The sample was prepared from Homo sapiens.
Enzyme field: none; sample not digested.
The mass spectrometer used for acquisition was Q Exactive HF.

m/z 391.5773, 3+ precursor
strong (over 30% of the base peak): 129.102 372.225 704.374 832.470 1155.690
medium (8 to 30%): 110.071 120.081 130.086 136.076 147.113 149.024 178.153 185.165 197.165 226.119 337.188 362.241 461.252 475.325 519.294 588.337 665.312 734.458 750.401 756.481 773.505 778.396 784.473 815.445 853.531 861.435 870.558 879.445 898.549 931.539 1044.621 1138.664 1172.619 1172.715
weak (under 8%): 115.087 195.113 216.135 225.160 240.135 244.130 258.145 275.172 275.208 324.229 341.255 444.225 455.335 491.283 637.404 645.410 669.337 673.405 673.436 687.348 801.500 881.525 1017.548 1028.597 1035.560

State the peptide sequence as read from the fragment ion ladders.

Since the precursor at m/z 391.5773 has charge 3+, its neutral mass is 1171.710 Da.

y series, read from the C-terminus, starting from water plus a proton (19.018):
y1 147.113: +128.095 = K
y2 275.172: +128.059 = Q
y3 372.225: +97.053 = P
y4 519.294: +147.069 = F
y6 704.374: +185.080 = a gap (could be A + N, or G + Q, in either order)
y7 832.470: +128.096 = K
y8 931.539: +99.069 = V
y9 1044.621: +113.082 = L/I
Mass difference, last y ion to MH+: 128.10 = K

Beginning at a proton (1.007), read the b ions from the N-terminus:
b? 341.255: +340.248 = a gap (residues unknown)
b? 801.500: +460.245 = a gap (residues unknown)
b? 898.549: +97.049 = P
The gap from the last b ion to the whole peptide (MH+, less water) is 256.16, which corresponds to a gap (could be K + Q, in either order)

What the steps support is KLVK[185.080]FPQK; they leave the rest open. L = Leu or Ile.

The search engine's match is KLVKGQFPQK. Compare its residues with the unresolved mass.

GQ weighs 185.080, for the gap of 185.080.
Total: 1171.708 Da calculated, 1171.710 Da from the precursor.

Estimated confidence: almost certain
Peak annotations: 129.102: y1-H2O; 832.470: y7; 704.374: y6; 372.225: y3; 931.539: y8; 120.081: imm(F); 1044.621: y9; 130.086: y1-NH3; 147.113: y1; 898.549: b8; 784.473: b7-NH3; 226.119: int(PQ); 519.294: y4; 815.445: y7-NH3; 773.505: a7; 1172.715: prec; 461.252: int(KGQF); 870.558: a8; 801.500: b7; 687.348: y6-NH3; 881.525: b8-NH3; 341.255: b3; 258.145: y2-NH3; 225.160: b2-NH3; 275.172: y2; 324.229: b3-NH3; 637.404: b6-NH3